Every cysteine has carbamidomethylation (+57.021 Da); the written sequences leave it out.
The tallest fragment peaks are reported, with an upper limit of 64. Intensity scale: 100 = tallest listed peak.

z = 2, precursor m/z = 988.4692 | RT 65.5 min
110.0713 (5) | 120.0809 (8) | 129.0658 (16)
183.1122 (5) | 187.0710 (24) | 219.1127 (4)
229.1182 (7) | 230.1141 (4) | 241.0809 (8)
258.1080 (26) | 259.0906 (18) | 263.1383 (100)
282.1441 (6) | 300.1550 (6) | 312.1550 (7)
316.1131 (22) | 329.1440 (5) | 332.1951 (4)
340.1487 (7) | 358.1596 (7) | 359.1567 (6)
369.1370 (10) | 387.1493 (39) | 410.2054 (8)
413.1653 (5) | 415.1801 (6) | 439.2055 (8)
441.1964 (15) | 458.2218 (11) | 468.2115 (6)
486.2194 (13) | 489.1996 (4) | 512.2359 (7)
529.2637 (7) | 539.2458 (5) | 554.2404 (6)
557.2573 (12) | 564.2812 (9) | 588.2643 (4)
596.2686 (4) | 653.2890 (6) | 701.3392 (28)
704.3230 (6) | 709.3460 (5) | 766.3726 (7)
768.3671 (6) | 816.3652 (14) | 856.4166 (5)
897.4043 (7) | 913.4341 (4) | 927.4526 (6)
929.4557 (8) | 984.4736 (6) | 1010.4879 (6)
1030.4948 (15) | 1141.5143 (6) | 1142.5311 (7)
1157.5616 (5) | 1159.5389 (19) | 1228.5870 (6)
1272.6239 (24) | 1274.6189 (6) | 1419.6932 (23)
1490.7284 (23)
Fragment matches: {"y2": 263.1383, "y3": 410.2054, "y5": 564.2812, "y6": 701.3392, "y7": 816.3652, "y8": 929.4557, "y9": 1030.4948, "y10": 1159.5389, "y11": 1272.6239, "y12": 1419.6932, "y13": 1490.7284, "b2": 129.0658, "b3": 258.1080, "b4": 387.1493, "b5": 486.2194, "b6": 557.2573, "b7": 704.3230, "b4-H2O": 369.1370, "b5-H2O": 468.2115, "b6-H2O": 539.2458, "a3": 230.1141, "a4": 359.1567, "a5": 458.2218, "a6": 529.2637, "int. GE": 187.0710, "int. AF": 219.1127, "int. EV": 229.1182, "int. EE-H2O": 241.0809, "int. EE": 259.0906, "int. EVA-H2O": 282.1441, "int. EVA": 300.1550, "int. GEE": 316.1131, "int. AFL": 332.1951, "int. EEV-H2O": 340.1487, "int. EEV": 358.1596, "int. GEEV": 415.1801, "int. HGPF": 439.2055, "imm(H)": 110.0713, "imm(F)": 120.0809}
Candidate sequences:
- AGEEVAFLETIDHGPFPF - 0.90
Modifications: none | Formula: C93H130N20O28 | Precursor error: -6.3 ppm | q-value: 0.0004 | Neutral mass: 1974.924 Da | Peptide ends: one end was not made by the enzyme

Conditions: The proteins had been digested by trypsin. Setup: Q Exactive, HCD.